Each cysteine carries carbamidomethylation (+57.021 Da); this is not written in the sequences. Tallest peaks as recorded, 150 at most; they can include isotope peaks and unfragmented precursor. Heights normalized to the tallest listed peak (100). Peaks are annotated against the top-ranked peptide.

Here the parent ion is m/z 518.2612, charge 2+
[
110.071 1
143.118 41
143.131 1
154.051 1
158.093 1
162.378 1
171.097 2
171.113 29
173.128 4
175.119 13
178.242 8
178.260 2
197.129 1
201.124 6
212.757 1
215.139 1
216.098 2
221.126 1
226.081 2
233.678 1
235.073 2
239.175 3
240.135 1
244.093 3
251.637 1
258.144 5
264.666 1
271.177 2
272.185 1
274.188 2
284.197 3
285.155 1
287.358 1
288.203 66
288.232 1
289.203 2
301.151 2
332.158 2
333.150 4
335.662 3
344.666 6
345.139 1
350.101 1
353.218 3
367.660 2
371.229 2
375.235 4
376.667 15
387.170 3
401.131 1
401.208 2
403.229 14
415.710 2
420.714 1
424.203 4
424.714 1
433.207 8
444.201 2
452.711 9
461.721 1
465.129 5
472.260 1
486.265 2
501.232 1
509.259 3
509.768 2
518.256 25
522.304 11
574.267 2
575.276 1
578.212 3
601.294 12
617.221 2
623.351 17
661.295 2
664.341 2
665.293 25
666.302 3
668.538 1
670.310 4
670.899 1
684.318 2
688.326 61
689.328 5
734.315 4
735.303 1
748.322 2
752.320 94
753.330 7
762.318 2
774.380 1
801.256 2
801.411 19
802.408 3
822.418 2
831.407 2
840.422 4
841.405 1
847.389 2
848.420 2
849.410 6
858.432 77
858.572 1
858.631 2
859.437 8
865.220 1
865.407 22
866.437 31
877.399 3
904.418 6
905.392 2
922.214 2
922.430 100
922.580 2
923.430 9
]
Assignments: 922.430 -> y8; 752.320 -> y6; 858.432 -> y8-CH4SO; 288.203 -> y2; 688.326 -> y6-CH4SO; 143.118 -> a2; 171.113 -> b2; 665.293 -> y5; 865.407 -> y7; 801.411 -> y7-CH4SO; 376.667 -> y6^2; 403.229 -> y3; 175.119 -> y1; 601.294 -> y5-CH4SO; 923.430 -> y8 13C; 452.711 -> y8-H2O^2; 433.207 -> y7^2; 859.437 -> y8-CH4SO 13C; 753.330 -> y6 13C; 201.124 -> int. LS; 344.666 -> y6-CH4SO^2; 904.418 -> y8-H2O; 465.129 -> int. SM(+15.99)DD; 689.328 -> y6-CH4SO 13C; 258.144 -> int. GLS; 173.128 -> int. LS-CO; 734.315 -> y6-H2O; 333.150 -> y5^2; 424.203 -> y7-H2O^2; 284.197 -> b3; 802.408 -> y7-CH4SO 13C; 353.218 -> b4-H2O; 509.259 -> prec-H2O^2; 666.302 -> y5 13C; 748.322 -> b7; 401.208 -> y7-CH4SO^2; 684.318 -> b7-CH4SO; 271.177 -> y2-NH3; 235.073 -> int. SM(+15.99); 367.660 -> y6-H2O^2; 289.203 -> y2 13C; 486.265 -> prec-CH4SO^2; 371.229 -> b4; 301.151 -> y5-CH4SO^2; 847.389 -> y7-H2O; 501.232 -> y4-NH3; 158.093 -> y1-NH3; 735.303 -> y6-NH3; 350.101 -> int. SM(+15.99)D; 461.721 -> y8^2; 240.135 -> int. GLS-H2O
Match: IGLSM(+15.99)DDLR
Confidence: 0.99
Modified residues: oxidation on M5 | Chemical formula: C42H74N12O16S | Calculated mass: 1034.5066 Da | Error: +1.2 ppm | Cleavages seen: 7 of 8 | Protein: D-xylose-binding periplasmic protein (Moth_2022, Q2RGX1) | Residues: 51-59 | Organism: Moorella thermoacetica | Neutral mass: 1034.508 Da | Order not fixed by the main ion series: M5-D6
Apparently also in the isolation window: GINETFTVR, charge 2, m/z 518.78; its peaks: 274.188 -> y2; 285.155 -> b3; 375.235 -> y3; 522.304 -> y4; 623.351 -> y5; 866.437 -> y7

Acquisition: Origin (species): Moorella thermoacetica ATCC 39073. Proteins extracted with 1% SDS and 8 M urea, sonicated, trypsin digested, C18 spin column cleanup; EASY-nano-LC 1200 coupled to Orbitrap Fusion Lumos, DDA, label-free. Experimental condition: strain: ATCC 39073. The sample was digested using trypsin. Precursors were fragmented using HCD; instrument: Orbitrap Fusion Lumos.